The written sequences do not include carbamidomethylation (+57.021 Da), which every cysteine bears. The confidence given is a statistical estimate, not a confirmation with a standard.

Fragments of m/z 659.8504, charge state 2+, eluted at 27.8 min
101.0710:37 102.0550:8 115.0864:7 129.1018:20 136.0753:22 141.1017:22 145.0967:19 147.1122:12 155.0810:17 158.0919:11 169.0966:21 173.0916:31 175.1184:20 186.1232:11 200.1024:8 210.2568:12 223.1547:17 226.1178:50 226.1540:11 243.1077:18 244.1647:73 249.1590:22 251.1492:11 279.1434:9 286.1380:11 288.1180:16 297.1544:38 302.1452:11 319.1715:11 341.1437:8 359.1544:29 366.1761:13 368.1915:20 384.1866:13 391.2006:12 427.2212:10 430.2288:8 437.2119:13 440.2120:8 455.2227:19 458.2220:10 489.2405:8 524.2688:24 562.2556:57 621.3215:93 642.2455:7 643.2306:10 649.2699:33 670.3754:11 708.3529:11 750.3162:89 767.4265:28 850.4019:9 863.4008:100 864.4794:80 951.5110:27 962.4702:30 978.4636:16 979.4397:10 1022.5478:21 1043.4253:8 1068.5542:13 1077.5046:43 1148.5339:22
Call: APQASPPPTLDPK
Assignment confidence: fairly high, 90%
Modifications: none; Elemental formula: C59H95N15O19; Theoretical neutral mass: 1317.6929 Da; Precursor error: -5.0 ppm; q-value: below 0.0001; Protein match: E3 ubiquitin-protein ligase XIAP-like (LOC116293821, A0A6P8HN91); Location: 120-132; Measured neutral mass: 1317.686 Da; Order taken from the database: A1-P2, P8-D11
Matched peaks: [(147.1122, "y1+"), (244.1647, "y2+"), (670.3754, "y6+"), (767.4265, "y7+"), (864.4794, "y8+"), (951.5110, "y9+"), (1022.5478, "y10+"), (169.0966, "b2+"), (297.1544, "b3+"), (368.1915, "b4+"), (455.2227, "b5+"), (129.1018, "y1-H2O+"), (226.1540, "y2-H2O+"), (279.1434, "b3-H2O+"), (437.2119, "b5-H2O+"), (141.1017, "a2+"), (384.1866, "internal-PQAS"), (524.2688, "internal-PPTLD"), (621.3215, "internal-PPPTLD"), (101.0710, "imm(Q)")]

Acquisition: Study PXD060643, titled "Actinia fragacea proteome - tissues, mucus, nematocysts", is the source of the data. The specimen is from Actinia fragacea. Proteolytic enzyme: trypsin. The spectra were recorded on Q Exactive HF.